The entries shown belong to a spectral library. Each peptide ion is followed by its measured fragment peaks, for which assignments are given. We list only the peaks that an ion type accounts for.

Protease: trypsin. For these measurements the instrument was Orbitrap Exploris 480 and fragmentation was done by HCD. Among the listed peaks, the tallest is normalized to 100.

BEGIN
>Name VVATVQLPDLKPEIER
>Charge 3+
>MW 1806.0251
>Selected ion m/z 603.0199
|| idx || Product m/z || RA || Annotation ||
|| 1 || 101.071 || 9 || imm Q ||
|| 2 || 143.119 || 21 || int(VA-CO) ||
|| 3 || 171.113 || 13 || int(VA) ||
|| 4 || 171.150 || 75 || a2 ||
|| 5 || 175.120 || 28 || y1 ||
|| 6 || 199.145 || 37 || b2 ||
|| 7 || 201.124 || 9 || int(TV) ||
|| 8 || 214.156 || 10 || int(QL-CO) ||
|| 9 || 228.135 || 15 || int(VQ) ||
|| 10 || 242.151 || 9 || int(QL) ||
|| 11 || 270.183 || 8 || b3 ||
|| 12 || 329.183 || 10 || int(TVQ) ||
|| 13 || 400.218 || 14 || y3-NH3 ||
|| 14 || 548.808 || 35 || y9++ ||
|| 15 || 605.344 || 17 || y10++ ||
|| 16 || 625.323 || 9 || y5-H2O ||
|| 17 || 643.345 || 35 || y5 ||
|| 18 || 660.368 || 9 || y11-H2O++ ||
|| 19 || 660.857 || 10 || y11-NH3++ ||
|| 20 || 669.376 || 12 || y11++ ||
|| 21 || 718.912 || 20 || y12++ ||
|| 22 || 760.909 || 12 || y13-NH3++ ||
|| 23 || 769.428 || 15 || y13++ ||
|| 24 || 804.958 || 41 || y14++ ||
|| 25 || 884.518 || 15 || y7 ||
|| 26 || 1096.603 || 100 || y9 ||
|| 27 || 1209.677 || 13 || y10 ||
END
Estimated confidence: secure, 99%

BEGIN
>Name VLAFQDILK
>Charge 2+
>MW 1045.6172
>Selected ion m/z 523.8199
|| idx || Product m/z || RA || Annotation ||
|| 1 || 120.081 || 20 || imm F ||
|| 2 || 129.103 || 15 || y1-H2O ||
|| 3 || 147.114 || 5 || y1 ||
|| 4 || 185.166 || 75 || a2 ||
|| 5 || 191.119 || 5 || int(AF-CO) ||
|| 6 || 213.161 || 35 || b2 ||
|| 7 || 219.115 || 3 || int(AF) ||
|| 8 || 244.094 || 5 || int(QD) ||
|| 9 || 260.199 || 6 || y2 ||
|| 10 || 276.137 || 3 || int(FQ) ||
|| 11 || 284.199 || 5 || b3 ||
|| 12 || 347.170 || 3 || int(AFQ) ||
|| 13 || 373.285 || 4 || y3 ||
|| 14 || 391.163 || 4 || int(FQD) ||
|| 15 || 462.198 || 15 || int(AFQD) ||
|| 16 || 488.309 || 8 || y4 ||
|| 17 || 504.247 || 4 || int(FQDI) ||
|| 18 || 559.332 || 3 || b5 ||
|| 19 || 599.339 || 3 || y5-NH3 ||
|| 20 || 616.369 || 9 || y5 ||
|| 21 || 763.435 || 31 || y6 ||
|| 22 || 834.476 || 100 || y7 ||
|| 23 || 947.560 || 21 || y8 ||
END
Estimated confidence: secure, 99%

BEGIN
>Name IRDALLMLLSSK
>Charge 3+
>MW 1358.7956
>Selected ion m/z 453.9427
|| idx || Product m/z || RA || Annotation ||
|| 1 || 104.054 || 26 || imm M ||
|| 2 || 129.103 || 14 || y1-H2O ||
|| 3 || 147.113 || 8 || y1 ||
|| 4 || 217.137 || 26 || int(LM-CO) ||
|| 5 || 234.146 || 12 || y2 ||
|| 6 || 245.133 || 27 || int(LM) ||
|| 7 || 321.179 || 35 || y3 ||
|| 8 || 434.262 || 36 || y4 ||
|| 9 || 456.260 || 19 || b4 ||
|| 10 || 541.350 || 25 || a5 ||
|| 11 || 547.350 || 44 || y5 ||
|| 12 || 569.343 || 100 || b5 ||
|| 13 || 654.430 || 19 || a6 ||
|| 14 || 678.390 || 50 || y6 ||
|| 15 || 682.430 || 65 || b6 ||
|| 16 || 813.466 || 23 || b7 ||
END
Estimated confidence: secure, 99%

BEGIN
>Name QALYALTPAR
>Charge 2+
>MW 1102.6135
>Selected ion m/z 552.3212
|| idx || Product m/z || RA || Annotation ||
|| 1 || 101.072 || 24 || a1 ||
|| 2 || 136.076 || 91 || imm Y ||
|| 3 || 172.110 || 20 || a2 ||
|| 4 || 175.120 || 27 || y1 ||
|| 5 || 182.094 || 27 || b2-H2O ||
|| 6 || 200.104 || 31 || b2 ||
|| 7 || 295.178 || 16 || b3-H2O ||
|| 8 || 313.189 || 24 || b3 ||
|| 9 || 343.210 || 26 || y3 ||
|| 10 || 444.258 || 41 || y4 ||
|| 11 || 459.228 || 23 || b4-NH3 ||
|| 12 || 543.312 || 73 || precursor-H2O++ ||
|| 13 || 557.344 || 47 || y5 ||
|| 14 || 628.381 || 100 || y6 ||
|| 15 || 791.448 || 89 || y7 ||
|| 16 || 904.529 || 65 || y8 ||
|| 17 || 975.563 || 18 || y9 ||
END
Estimated confidence: probable, 90%

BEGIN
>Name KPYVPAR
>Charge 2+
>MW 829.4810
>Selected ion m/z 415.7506
|| idx || Product m/z || RA || Annotation ||
|| 1 || 101.108 || 6 || a1 ||
|| 2 || 112.088 || 3 || imm R-NH3 ||
|| 3 || 129.115 || 4 || imm R ||
|| 4 || 141.104 || 3 || int(PA-CO) ||
|| 5 || 157.109 || 2 || y1-H2O ||
|| 6 || 158.094 || 5 || y1-NH3 ||
|| 7 || 169.099 || 5 || int(PA) ||
|| 8 || 175.120 || 96 || y1 ||
|| 9 || 208.146 || 3 || b2-H2O ||
|| 10 || 209.130 || 2 || b2-NH3 ||
|| 11 || 226.158 || 6 || b2 ||
|| 12 || 233.130 || 12 || int(PY-CO) ||
|| 13 || 261.124 || 12 || int(PY) ||
|| 14 || 326.183 || 11 || y3-NH3 ||
|| 15 || 343.211 || 20 || y3 ||
|| 16 || 351.702 || 26 || y6++ ||
|| 17 || 360.194 || 5 || int(PYV) ||
|| 18 || 371.213 || 4 || b3-H2O ||
|| 19 || 406.746 || 5 || precursor-H2O++ ||
|| 20 || 407.238 || 18 || precursor-NH3++ ||
|| 21 || 442.278 || 18 || y4 ||
|| 22 || 488.286 || 3 || b4 ||
|| 23 || 605.345 || 47 || y5 ||
|| 24 || 685.374 || 2 || y6-NH3 ||
|| 25 || 702.398 || 100 || y6 ||
END
Estimated confidence: secure, 99%